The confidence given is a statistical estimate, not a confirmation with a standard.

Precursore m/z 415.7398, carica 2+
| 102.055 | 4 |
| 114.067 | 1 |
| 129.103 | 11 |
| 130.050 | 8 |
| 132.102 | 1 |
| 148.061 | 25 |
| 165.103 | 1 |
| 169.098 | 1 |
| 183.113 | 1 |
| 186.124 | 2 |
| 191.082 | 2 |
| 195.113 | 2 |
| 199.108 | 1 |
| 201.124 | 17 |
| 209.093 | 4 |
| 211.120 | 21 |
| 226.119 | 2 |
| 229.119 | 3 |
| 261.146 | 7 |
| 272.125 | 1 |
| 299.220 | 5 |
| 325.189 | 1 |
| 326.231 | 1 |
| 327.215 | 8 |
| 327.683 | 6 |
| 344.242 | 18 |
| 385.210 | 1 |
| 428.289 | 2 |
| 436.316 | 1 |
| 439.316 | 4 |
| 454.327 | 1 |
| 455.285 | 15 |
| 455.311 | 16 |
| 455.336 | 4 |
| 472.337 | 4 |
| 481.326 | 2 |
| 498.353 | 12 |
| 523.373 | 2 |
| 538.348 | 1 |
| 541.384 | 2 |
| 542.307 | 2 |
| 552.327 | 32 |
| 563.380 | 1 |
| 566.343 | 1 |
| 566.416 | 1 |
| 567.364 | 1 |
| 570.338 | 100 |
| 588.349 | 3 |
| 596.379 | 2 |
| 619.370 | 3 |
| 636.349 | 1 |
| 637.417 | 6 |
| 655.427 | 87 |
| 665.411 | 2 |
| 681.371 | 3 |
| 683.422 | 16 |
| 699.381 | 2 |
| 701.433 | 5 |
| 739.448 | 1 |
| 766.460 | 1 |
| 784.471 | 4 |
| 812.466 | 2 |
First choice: ARVKDLE
Reliability: fairly high
Calculated mass: 829.4658 Da
Precursor mass error: -0.9 ppm
Bond coverage: 4 of 6
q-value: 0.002
Protein match: Probable isocitrate dehydrogenase [NAD] subunit alpha, mitochondrial (idha-1, Q93714)
Protein positions: 352-358
Organism: Caenorhabditis elegans
Stretches of unproven order: A1-V3
Fragment ions: 102.06 is immonium E; 130.05 is y1-H2O+; 148.06 is y1+; 201.12 is int. DL-CO; 211.12 is b2-NH3+; 229.12 is int. DL; 261.15 is y2+; 299.22 is a3+; 327.22 is b3+; 455.31 is b4+; 552.33 is b5-H2O+; 570.34 is b5+; 655.43 is a6+; 665.41 is b6-H2O+; 683.42 is b6+

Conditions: The sample was prepared from Caenorhabditis elegans. Recorded for this sample: strain: syp-4::ha(ie29); gfp::cosa-1(meIs8); genotype: HA-tagged SYP-4, GFP-tagged COSA-1; material: meiotic nuclei from germline; time: young adult (48 hours after L1); medium: peptone-enriched nematode growth medium with E. coli OP50; treatment: bait: anti-HA antibody (SYP-4::HA); extract: anti-HA immunoprecipitation, in-gel digestion. Cleavage enzyme: chymotrypsin.